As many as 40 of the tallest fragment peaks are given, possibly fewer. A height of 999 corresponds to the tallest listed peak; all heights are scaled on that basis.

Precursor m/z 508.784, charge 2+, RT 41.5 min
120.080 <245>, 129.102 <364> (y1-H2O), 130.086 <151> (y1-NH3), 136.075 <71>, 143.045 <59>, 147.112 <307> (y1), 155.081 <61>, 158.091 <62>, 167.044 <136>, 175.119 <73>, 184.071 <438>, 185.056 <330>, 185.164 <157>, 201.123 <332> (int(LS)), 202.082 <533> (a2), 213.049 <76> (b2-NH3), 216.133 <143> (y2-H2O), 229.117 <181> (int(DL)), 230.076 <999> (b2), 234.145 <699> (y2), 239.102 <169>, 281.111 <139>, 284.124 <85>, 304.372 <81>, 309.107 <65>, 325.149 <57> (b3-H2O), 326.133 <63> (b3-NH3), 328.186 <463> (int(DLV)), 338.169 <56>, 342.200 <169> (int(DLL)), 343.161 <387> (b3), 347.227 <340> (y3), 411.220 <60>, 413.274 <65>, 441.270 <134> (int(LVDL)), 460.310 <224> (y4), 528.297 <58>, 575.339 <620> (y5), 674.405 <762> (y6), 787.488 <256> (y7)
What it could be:
1. NDLVDLLSK (99%)
Cleavages seen: 7 of 8; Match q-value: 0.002; Measured neutral mass: 1015.553 Da

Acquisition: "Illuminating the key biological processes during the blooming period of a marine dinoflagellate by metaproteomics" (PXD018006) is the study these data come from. The analysed material came from Prorocentrum donghaiense. Recorded for this sample: material: cells (field phytoplankton); setting: coastal sea, dinoflagellate bloom area; extract: tryptic peptides, high-pH reversed-phase fraction. Protease for the digest: trypsin. Recorded with HCD fragmentation (instrument: Q Exactive HF).